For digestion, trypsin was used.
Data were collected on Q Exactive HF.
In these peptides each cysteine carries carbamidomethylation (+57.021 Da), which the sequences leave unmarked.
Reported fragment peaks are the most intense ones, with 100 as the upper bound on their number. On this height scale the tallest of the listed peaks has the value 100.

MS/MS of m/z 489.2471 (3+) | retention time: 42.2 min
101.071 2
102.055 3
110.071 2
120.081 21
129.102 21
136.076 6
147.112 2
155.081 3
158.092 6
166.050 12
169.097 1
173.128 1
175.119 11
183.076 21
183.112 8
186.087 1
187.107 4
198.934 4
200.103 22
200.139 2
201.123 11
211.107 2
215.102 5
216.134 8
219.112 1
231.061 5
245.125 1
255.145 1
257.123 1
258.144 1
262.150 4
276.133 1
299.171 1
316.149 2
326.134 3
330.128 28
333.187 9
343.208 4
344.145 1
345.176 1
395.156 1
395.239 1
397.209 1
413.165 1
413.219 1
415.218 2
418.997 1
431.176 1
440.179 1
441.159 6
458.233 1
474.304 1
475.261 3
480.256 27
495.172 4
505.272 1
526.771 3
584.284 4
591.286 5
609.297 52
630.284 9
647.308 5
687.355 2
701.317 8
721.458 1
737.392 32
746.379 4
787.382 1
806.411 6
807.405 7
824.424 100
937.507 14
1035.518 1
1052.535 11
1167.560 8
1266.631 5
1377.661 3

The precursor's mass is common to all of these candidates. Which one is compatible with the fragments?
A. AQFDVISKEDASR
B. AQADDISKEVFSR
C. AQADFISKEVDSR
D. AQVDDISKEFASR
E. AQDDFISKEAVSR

D = AQVDDISKEFASR. A count of matched b and y ions gives 5 for A, 5 for B, 4 for C, 15 for D and 4 for E.

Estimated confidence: 0.99
Peak annotations: {"101.071": "Imm-Q", "102.055": "Imm-E", "120.081": "Imm-F", "158.092": "y1-NH3+", "173.128": "int IS-CO", "175.119": "y1+", "183.076": "b2-NH3+", "183.112": "int IS-H2O", "187.107": "int VD-CO", "200.103": "b2+", "201.123": "int IS", "215.102": "int VD", "216.134": "int SK", "219.112": "int FA", "231.061": "int DD", "245.125": "y2-NH3+", "258.144": "int KE", "262.150": "y2+", "299.171": "b3+", "316.149": "int DIS", "330.128": "int VDD", "333.187": "y3+", "344.145": "int DDI", "345.176": "int SKE", "431.176": "int DDIS", "480.256": "y4+", "526.771": "y9++", "584.284": "y10++", "591.286": "y5-H2O+", "609.297": "y5+", "737.392": "y6+", "806.411": "y7-H2O+", "807.405": "y7-NH3+", "824.424": "y7+", "937.507": "y8+", "1052.535": "y9+", "1167.560": "y10+", "1266.631": "y11+", "1377.661": "y12-NH3+"}